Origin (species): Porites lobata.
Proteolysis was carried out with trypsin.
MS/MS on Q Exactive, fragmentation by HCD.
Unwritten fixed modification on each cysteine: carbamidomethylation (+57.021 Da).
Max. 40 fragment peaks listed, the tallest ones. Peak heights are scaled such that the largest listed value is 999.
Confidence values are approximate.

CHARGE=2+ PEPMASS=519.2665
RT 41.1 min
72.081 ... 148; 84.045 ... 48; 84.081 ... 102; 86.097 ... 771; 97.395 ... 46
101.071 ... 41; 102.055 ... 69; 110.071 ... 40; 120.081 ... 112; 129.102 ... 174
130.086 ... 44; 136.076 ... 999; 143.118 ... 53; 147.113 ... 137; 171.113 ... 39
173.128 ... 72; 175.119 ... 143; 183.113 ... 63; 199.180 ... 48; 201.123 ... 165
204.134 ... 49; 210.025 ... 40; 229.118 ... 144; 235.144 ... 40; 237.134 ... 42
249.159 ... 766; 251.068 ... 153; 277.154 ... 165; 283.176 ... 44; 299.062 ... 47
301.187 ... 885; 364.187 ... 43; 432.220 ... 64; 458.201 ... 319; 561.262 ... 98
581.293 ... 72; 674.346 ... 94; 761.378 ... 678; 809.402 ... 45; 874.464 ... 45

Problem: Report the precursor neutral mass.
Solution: (m/z − 1.00728) × 2 = 1036.518 Da.

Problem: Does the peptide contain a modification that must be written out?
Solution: Nope.

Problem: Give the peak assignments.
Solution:
175.12 y1
432.22 y3
561.26 y4
674.35 y5
761.38 y6
874.46 y7
277.15 b2
364.19 b3
249.16 a2
173.13 internal-LS-CO
183.11 internal-LS-H2O
201.12 internal-LS
84.05 immonium E-H2O
86.10 immonium L/I
101.07 immonium Q
102.06 immonium E
136.08 immonium Y

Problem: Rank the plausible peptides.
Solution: YLSLEQER
Match confidence: firm, 99%

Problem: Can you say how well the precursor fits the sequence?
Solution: Calc. m/z 519.2667, error -0.5 ppm.